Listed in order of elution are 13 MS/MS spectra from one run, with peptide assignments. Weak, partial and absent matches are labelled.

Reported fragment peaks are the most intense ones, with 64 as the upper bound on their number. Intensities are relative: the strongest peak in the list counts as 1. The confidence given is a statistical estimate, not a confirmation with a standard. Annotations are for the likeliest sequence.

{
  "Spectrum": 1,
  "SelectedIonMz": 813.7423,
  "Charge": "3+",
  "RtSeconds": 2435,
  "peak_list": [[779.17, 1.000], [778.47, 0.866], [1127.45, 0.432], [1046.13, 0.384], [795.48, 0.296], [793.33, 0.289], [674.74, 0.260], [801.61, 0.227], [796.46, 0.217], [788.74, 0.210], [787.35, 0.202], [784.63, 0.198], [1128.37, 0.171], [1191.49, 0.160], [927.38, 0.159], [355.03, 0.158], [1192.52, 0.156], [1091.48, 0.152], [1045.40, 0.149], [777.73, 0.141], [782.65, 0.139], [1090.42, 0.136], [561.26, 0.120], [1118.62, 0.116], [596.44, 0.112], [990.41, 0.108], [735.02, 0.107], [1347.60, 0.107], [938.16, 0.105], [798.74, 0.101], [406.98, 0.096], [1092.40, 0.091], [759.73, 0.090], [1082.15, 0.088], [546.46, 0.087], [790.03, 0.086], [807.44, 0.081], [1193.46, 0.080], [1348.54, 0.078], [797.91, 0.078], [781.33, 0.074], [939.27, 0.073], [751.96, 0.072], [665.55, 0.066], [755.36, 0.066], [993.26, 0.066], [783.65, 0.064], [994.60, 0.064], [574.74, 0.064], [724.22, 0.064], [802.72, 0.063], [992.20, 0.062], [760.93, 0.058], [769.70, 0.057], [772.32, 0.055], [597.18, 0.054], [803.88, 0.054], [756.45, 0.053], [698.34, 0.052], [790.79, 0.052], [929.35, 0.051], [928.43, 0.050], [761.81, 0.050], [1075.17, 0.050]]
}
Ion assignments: none made
Best hit: no confident match

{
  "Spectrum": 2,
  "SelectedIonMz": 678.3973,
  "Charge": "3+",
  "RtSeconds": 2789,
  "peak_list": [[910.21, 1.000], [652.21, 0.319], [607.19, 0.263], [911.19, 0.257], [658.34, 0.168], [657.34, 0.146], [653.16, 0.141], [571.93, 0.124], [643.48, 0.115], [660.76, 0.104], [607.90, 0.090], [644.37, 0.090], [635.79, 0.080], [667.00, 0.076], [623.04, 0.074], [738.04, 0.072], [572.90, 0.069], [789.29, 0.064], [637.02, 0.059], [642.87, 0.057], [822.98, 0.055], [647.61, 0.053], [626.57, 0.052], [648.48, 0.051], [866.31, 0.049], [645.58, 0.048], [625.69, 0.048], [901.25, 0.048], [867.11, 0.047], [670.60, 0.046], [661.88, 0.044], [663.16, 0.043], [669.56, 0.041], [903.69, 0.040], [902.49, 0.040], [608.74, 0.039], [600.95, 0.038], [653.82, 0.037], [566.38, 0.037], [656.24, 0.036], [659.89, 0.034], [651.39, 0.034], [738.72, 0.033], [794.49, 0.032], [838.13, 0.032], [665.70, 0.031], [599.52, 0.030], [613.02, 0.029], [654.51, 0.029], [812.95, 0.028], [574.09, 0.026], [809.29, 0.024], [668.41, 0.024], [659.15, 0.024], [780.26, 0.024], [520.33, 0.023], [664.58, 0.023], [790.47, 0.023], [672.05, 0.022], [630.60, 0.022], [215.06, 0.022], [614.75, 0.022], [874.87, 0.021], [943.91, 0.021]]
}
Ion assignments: none made
Best hit: no confident match

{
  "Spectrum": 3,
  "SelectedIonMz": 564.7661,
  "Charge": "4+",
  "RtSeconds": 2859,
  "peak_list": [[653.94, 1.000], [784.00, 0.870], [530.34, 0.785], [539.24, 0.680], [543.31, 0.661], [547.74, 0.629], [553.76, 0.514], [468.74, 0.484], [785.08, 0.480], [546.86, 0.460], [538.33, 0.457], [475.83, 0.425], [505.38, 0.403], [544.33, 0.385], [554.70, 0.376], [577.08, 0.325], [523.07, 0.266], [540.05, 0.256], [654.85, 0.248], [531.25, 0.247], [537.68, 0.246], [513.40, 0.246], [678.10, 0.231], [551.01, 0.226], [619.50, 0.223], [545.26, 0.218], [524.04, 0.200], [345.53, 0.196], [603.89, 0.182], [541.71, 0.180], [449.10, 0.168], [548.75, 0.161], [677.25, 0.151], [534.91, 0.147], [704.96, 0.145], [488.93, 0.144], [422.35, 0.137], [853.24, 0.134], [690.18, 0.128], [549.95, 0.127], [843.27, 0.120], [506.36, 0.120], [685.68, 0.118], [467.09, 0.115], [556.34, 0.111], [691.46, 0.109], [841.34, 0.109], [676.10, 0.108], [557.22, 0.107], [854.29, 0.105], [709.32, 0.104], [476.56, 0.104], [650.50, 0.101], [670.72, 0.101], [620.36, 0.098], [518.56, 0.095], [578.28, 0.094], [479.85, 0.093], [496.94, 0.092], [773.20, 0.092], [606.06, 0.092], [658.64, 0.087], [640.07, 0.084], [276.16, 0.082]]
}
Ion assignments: y3 +NC(cam)R 449.10; y4 +Q 577.08; y5 +L 690.18; y6 +Y 853.24; y7^2 +P 475.83; y12^2 709.32; b8^2 505.38; b11^2 +SPL 653.94; b12^3 +P 468.74; b13^2 +Y 784.00; y4+i 578.28
Best hit: (cam)-FEAC(cam)HHAVSPLPYLQNC(cam)R
Confidence: long shot
Other candidates: FEAC(cam)H(cam)HAVSPLPYLQNC(cam)R, long shot; FEAC(cam)HH(cam)AVSPLPYLQNC(cam)R, long shot; FE(cam)AC(cam)HHAVSPLPYLQNC(cam)R, long shot

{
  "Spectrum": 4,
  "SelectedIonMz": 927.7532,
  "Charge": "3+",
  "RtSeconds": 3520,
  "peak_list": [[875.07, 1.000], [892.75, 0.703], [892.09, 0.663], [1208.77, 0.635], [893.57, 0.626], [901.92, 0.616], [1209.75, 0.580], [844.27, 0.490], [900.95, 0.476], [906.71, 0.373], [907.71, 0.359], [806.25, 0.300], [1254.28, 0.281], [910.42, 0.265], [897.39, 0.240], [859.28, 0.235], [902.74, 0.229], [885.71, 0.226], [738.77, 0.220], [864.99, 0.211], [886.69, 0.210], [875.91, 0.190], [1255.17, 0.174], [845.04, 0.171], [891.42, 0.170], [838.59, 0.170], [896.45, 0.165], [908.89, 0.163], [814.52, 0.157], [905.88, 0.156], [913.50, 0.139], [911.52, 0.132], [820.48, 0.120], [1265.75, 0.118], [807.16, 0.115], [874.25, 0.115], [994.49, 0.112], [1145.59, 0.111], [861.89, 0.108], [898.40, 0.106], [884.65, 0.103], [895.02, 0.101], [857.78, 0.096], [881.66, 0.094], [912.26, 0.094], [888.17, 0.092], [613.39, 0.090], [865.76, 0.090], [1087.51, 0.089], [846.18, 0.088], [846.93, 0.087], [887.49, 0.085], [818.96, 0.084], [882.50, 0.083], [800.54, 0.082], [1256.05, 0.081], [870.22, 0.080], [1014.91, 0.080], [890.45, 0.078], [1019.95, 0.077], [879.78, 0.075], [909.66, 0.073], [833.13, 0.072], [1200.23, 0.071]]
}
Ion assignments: y6 800.54; y20^2 1208.77; y20^3 806.25; y21^2 +N 1265.75; y21^3 844.27; b15^2 906.71; b21^2 1254.28; y17-H2O^2 1019.95
Best hit: SYNPFDDDVEEEDTRPAPWKDVR picked at isotope +1
Confidence: toss-up

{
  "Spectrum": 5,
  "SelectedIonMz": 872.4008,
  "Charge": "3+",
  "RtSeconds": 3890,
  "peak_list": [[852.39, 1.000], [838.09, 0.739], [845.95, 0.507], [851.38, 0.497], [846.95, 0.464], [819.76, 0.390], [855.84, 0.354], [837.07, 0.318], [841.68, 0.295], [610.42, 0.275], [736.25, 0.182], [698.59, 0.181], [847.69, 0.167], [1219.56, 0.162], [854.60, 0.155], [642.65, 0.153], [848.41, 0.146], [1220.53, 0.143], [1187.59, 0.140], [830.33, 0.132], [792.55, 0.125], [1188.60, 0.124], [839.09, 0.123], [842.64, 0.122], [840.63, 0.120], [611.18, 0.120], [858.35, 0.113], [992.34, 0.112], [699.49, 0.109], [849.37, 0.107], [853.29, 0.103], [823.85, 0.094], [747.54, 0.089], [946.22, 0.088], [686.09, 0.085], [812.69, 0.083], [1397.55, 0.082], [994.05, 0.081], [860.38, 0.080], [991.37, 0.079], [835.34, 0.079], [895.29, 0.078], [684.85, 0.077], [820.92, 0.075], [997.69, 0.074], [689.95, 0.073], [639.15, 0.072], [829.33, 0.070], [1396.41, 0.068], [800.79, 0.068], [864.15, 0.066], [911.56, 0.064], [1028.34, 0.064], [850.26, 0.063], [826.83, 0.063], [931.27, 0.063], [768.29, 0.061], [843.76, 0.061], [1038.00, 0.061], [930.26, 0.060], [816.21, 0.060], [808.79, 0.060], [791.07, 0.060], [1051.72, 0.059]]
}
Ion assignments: none made
Best hit: unidentified

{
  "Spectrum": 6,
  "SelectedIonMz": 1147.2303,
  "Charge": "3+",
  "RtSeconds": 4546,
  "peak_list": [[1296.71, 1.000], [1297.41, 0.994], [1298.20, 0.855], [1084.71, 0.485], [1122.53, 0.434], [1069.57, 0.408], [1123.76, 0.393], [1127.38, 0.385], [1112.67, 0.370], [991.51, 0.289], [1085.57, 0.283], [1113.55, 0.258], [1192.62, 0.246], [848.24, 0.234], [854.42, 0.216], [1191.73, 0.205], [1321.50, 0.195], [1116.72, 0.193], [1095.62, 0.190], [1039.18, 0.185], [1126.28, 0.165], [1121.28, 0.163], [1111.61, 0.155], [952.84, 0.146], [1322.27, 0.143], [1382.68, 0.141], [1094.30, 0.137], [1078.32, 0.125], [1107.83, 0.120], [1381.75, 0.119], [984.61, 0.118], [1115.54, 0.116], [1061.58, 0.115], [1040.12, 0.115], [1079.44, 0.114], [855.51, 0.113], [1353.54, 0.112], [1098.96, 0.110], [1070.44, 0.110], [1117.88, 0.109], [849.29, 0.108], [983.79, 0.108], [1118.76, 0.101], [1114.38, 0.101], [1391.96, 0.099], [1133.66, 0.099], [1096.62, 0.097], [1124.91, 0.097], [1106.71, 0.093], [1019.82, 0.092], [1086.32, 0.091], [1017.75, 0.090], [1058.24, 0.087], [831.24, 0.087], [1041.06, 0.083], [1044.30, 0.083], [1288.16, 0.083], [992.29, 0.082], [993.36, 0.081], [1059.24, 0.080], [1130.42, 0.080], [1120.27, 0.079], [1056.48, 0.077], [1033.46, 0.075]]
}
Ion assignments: y16^2 854.42; y19^2 +QC(cam)D 1056.48; y20^2 +G 1084.71; y22^2 +VN(deam) 1191.73; y24^2 +PI 1296.71; y26^2 +GL 1381.75
Best hit: IFEC(cam)QGLPIVN(deam)GQC(cam)DPYATVTLAGPFRSEAK
Confidence: toss-up
Other candidates: IFEC(cam)QGLPIVNGQ(deam)C(cam)DPYATVTLAGPFRSEAK, long shot

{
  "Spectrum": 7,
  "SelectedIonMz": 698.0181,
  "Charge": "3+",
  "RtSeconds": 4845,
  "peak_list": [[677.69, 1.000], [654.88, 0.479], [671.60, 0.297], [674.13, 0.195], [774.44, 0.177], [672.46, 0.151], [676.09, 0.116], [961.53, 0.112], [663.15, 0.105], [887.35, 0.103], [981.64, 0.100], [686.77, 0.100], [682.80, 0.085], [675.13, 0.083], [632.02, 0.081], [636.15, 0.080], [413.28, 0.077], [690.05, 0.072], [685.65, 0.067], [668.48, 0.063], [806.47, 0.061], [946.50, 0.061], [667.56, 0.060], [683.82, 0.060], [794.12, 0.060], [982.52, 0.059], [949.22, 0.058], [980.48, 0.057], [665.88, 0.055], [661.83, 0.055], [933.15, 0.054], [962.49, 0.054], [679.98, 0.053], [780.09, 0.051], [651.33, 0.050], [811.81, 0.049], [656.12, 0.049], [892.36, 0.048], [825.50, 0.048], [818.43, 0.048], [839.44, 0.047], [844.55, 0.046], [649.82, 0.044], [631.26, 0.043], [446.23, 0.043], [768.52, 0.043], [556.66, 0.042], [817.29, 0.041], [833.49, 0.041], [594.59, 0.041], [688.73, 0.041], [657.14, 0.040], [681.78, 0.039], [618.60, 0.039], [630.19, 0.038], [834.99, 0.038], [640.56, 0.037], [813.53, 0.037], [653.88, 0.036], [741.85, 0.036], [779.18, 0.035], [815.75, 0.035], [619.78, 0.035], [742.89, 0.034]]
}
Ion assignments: y8 980.48; y16^2 961.53; b11-H2O^2 632.02
Best hit: (cam)-IGDQEFDHLPALLEFYK
Confidence: long shot

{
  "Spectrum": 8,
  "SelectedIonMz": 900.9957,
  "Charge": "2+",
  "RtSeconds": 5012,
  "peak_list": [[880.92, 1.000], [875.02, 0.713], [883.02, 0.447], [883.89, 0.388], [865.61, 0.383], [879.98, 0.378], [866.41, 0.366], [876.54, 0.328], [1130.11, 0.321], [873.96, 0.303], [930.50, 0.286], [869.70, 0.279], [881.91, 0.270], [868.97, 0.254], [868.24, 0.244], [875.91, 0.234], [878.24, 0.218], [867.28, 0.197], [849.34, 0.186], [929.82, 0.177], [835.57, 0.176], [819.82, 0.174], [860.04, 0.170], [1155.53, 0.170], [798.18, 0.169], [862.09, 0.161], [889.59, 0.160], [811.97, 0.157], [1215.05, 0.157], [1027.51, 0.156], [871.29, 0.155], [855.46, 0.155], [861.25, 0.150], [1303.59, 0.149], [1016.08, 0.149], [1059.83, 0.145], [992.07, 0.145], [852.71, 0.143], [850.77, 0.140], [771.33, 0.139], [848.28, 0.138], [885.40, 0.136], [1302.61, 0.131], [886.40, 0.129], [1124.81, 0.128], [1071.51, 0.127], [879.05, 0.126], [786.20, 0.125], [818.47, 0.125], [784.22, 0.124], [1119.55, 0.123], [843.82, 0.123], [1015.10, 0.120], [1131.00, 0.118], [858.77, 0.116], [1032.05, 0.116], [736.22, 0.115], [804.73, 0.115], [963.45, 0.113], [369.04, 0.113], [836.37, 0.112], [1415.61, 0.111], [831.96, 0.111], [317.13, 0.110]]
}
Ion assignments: y3 +GLK 317.13; y10 1155.53; y11 +F 1302.61; b8 889.59; b4-NH3 369.04; b8-H2O 871.29
Best hit: NN(deam)GVLFENQLLQIGLK
Confidence: long shot

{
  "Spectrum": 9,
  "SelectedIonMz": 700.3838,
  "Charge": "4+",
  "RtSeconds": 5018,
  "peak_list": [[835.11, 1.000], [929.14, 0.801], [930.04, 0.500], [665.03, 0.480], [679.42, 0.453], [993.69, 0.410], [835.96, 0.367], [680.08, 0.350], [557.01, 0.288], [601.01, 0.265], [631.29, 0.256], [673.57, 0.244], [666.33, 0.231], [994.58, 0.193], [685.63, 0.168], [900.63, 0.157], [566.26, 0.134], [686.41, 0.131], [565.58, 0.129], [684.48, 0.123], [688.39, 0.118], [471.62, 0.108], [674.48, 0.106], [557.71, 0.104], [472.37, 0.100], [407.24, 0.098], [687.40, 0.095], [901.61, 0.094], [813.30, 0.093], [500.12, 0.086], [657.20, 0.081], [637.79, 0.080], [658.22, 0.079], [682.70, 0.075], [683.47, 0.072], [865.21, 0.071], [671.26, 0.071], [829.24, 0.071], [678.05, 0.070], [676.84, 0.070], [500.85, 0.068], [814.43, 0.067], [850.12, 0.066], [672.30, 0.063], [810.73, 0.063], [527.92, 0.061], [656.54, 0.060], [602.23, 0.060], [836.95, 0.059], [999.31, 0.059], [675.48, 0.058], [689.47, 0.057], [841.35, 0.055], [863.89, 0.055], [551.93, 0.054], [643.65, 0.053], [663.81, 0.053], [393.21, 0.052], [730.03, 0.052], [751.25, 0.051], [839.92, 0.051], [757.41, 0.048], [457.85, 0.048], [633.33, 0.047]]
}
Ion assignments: y12^2 656.54; y13^2 +F 730.03; y15^2 +PL 835.11; y16^2 +M 900.63; y16^3 601.01; y17^2 +G 929.14; y18^2 +E 993.69; b4 472.37; b7^2 +EVL 407.24
Best hit: SRDIEVLEGMPLFAE(cam)LSGNLVPVKK
Confidence: toss-up
Other candidates: SRDIEVLEGMPLFAELSGNLVPVK(cam)K, long shot

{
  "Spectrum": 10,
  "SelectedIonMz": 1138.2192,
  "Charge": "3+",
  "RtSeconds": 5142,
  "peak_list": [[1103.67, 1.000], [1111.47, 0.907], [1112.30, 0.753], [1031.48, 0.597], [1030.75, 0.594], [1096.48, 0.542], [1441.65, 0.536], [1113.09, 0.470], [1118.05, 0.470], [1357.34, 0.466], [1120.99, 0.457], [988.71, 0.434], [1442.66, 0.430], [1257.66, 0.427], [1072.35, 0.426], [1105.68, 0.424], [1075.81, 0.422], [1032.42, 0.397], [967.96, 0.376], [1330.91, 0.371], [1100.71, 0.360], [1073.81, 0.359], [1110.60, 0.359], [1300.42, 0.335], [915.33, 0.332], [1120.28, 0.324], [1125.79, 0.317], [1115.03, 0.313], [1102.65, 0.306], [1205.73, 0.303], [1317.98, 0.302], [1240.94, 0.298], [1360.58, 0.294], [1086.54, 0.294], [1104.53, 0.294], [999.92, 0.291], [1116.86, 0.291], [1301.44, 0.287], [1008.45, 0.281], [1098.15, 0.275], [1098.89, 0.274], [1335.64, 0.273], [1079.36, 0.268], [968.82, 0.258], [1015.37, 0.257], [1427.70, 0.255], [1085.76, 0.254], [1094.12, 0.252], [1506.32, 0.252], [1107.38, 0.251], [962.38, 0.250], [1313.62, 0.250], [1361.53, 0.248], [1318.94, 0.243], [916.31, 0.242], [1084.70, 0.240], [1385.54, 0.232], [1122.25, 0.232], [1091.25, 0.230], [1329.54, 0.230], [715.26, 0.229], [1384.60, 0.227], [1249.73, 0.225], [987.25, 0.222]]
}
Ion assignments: y6 715.26; y8 +EA 915.33; y10 +AV 1085.76; y12 +FQ 1360.58; y20^2 1102.65; y23^2 +FTF 1300.42; y26^2 +PGT 1427.70; b24^2 1313.62; b26^2 +AA 1384.60; b27^2 +I 1441.65; y8+i 916.31; y12+i 1361.53
Best hit: RC(cam)PSGPGTFTFQTSQGNDIFQAVEAAIQQQK picked at isotope +1
Confidence: long shot

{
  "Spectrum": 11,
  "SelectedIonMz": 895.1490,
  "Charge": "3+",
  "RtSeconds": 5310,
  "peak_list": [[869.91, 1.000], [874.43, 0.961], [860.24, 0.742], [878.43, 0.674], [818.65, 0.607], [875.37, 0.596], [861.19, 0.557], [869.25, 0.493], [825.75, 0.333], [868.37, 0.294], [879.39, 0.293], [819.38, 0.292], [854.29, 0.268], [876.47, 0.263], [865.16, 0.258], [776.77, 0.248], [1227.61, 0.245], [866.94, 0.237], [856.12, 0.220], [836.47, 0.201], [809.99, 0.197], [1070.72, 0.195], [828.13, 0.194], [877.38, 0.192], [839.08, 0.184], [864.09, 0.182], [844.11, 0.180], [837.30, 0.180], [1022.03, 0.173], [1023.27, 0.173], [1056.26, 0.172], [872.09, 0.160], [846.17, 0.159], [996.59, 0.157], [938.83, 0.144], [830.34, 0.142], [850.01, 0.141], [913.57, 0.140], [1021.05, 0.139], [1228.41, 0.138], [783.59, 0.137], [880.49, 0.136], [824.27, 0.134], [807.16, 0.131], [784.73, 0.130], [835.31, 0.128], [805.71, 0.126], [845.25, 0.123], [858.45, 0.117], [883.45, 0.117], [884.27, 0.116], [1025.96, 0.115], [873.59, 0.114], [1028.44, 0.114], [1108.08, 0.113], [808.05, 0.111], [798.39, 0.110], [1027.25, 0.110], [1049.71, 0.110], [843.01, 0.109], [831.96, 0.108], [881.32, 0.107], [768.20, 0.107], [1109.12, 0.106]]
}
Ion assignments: none made
Best hit: unknown

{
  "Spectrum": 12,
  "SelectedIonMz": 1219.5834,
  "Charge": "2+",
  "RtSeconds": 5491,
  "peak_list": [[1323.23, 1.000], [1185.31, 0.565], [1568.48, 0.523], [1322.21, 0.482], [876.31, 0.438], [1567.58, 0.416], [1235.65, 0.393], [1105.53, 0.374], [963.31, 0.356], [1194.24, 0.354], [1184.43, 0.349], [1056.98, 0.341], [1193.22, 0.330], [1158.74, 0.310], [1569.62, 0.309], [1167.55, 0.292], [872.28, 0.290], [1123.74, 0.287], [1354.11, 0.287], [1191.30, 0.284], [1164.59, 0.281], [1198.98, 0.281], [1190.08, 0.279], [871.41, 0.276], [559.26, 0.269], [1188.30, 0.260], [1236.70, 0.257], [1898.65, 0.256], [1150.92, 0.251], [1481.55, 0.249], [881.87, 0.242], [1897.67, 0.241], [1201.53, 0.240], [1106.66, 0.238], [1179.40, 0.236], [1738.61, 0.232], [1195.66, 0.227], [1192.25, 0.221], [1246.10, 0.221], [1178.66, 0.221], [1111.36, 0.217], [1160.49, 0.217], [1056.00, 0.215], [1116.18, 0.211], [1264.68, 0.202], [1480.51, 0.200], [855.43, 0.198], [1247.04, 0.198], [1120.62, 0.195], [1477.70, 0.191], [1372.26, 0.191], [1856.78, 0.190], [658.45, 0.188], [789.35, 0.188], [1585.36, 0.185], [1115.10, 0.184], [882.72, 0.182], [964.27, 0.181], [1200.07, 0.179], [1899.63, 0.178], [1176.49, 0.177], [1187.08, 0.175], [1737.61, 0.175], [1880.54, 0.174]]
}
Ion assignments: y4 559.26; y5 +V 658.45; y6 +M 789.35; y7 +S 876.31; y8 +S 963.31; y12 1480.51; y13 +S 1567.58; y15 +GL 1737.61; y16 +C(cam) 1897.67; y19^2 +QAI 1105.53; b8 871.41; y8+i 964.27; y15+i 1738.61; y16+i 1898.65
Best hit: DLQAIC(cam)GLSC(cam)DELSSMVLE(cam)LK
Confidence: likely
Other candidates: DLQAIC(cam)GLSC(cam)DELSSMVLELK(cam), long shot

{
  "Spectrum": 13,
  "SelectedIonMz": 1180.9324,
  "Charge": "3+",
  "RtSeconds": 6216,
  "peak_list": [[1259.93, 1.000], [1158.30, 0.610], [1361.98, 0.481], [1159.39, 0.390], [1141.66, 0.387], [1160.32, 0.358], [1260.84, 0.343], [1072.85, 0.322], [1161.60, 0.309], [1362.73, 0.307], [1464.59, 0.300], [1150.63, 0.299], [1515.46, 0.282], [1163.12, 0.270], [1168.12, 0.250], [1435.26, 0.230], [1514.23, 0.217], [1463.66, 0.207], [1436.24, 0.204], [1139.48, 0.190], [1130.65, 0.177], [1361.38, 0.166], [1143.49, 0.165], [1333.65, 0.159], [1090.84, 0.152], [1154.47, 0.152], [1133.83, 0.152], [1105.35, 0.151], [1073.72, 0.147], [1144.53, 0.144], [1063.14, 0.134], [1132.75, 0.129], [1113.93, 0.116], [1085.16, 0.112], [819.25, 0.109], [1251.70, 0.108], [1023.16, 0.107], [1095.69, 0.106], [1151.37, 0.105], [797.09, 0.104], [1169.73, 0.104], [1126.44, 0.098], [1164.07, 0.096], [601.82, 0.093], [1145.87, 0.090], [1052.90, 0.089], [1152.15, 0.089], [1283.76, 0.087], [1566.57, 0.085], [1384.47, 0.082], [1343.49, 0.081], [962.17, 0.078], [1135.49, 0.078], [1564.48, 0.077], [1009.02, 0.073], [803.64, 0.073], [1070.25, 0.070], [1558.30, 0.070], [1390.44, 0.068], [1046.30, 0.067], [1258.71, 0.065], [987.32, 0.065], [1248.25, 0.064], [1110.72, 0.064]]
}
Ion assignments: none made
Best hit: unidentified

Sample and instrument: The peptides result from digestion with trypsin. These are CID spectra. Fragment m/z values are accurate only to about 0.5.